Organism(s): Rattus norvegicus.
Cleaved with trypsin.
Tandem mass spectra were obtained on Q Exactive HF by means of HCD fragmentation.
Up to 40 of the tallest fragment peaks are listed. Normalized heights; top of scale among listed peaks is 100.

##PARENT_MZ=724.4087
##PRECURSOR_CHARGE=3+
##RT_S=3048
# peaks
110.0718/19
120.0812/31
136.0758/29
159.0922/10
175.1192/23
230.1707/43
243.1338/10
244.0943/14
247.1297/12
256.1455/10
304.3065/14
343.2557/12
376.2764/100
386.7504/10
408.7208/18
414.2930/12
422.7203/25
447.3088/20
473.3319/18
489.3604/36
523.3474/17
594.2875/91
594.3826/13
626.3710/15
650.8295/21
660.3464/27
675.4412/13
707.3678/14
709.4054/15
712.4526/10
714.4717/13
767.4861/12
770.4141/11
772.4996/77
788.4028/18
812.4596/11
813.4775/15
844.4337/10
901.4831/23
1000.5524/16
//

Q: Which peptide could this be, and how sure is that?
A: [TMT6plex]-YQWHVEDLVPWIK[TMT6plex]
Estimated confidence: almost certain

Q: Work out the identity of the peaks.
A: {"immonium H": 110.0718, "immonium Y": 136.0758, "immonium W": 159.0922, "whole tag": 230.1707, "y1": 376.2764, "y4^2": 386.7504, "b4^2": 422.7203, "y2": 489.3604, "b7^2": 594.2875, "b8^2": 650.8295, "y3": 675.4412, "b3": 707.3678, "y4": 772.4996, "b4": 844.4337}

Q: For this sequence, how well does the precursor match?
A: Expected m/z 724.4066; deviation +2.8 ppm.

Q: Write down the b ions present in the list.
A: b3, b4, b7 and b8.